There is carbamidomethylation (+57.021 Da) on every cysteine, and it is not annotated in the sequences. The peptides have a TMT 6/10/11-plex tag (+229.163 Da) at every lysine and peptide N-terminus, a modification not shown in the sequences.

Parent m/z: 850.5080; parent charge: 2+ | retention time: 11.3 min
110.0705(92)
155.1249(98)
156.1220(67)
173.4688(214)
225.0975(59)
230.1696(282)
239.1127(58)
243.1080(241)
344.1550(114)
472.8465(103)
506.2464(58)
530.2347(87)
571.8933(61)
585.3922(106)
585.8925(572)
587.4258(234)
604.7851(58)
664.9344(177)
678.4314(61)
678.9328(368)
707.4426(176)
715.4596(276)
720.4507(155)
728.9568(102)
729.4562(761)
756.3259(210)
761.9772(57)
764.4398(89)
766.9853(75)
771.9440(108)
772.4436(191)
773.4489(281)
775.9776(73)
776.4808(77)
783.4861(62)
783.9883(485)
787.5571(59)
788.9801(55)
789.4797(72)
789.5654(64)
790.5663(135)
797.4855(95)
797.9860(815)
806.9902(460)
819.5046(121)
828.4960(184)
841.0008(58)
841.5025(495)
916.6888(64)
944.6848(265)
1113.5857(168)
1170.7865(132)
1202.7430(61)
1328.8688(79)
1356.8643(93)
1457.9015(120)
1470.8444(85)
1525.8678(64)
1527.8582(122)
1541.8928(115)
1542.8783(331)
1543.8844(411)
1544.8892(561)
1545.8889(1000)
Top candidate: KKPEWTHS
Confidence: almost certain
Close rivals: nothing close
Molecular formula: C70[13C]12H129N16[15N]3O19; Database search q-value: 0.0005; Protein's organism: Chaetomium thermophilum
Assignments: 243.1080 (y2) | 344.1550 (y3) | 530.2347 (y4) | 756.3259 (y6) | 1113.5857 (y7) | 587.4258 (b1) | 944.6848 (b2) | 1170.7865 (b4) | 585.8925 (b4++) | 1356.8643 (b5) | 678.9328 (b5++) | 1457.9015 (b6) | 729.4562 (b6++) | 797.9860 (b7++) | 225.0975 (y2-H2O) | 720.4507 (b6-H2O++) | 788.9801 (b7-H2O++) | 789.4797 (b7-NH3++) | 916.6888 (a2) | 1328.8688 (a5) | 841.5025 (precursor-H2O++) | 239.1127 (internal TH) | 110.0705 (immonium H) | 230.1696 (intact tag)

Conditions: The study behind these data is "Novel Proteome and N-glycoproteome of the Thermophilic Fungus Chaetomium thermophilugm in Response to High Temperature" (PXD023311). Species sampled: Thermochaetoides thermophila. Recorded for this sample: strain: CGMCC 3.17990; material: mycelium; medium: CCM medium; time: 3 days growth; temperature: 30, 50 and 55 °C mixed in one TMT set; fraction: 16. Protease for the digest: trypsin. Fragmentation by HCD; spectra measured on Q Exactive Plus.